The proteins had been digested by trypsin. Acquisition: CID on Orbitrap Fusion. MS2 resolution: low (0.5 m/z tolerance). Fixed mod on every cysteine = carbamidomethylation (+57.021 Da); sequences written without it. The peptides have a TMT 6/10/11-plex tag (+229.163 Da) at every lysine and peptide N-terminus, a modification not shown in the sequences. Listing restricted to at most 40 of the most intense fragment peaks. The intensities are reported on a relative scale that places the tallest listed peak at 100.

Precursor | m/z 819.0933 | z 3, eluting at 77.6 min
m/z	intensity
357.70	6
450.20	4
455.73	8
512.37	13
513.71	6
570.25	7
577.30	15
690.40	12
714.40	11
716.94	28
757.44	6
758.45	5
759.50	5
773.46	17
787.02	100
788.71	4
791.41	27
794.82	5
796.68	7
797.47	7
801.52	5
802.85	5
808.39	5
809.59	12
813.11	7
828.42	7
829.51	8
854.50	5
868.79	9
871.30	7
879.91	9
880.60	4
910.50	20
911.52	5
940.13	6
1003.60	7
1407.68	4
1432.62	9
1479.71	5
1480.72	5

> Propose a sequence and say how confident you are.
GYPHLCSICDLPVHSNK
Confidence: 0.99
Alternatives: -

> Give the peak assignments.
716.94 b10++; 910.50 y6; 773.46 b11++; 577.30 y3; 512.37 y7++; 714.40 y4; 1432.62 b10; 455.73 y6++; 797.47 b5; 1003.60 y15++; 871.30 b13++; 357.70 y4++; 940.13 b14++; 911.52 y6 M+1; 450.20 b2

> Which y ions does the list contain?
y3, y4, y6, y7 and y15.

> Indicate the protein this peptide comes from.
Matrin-3 (MATR3, P43243), residues 288 to 304.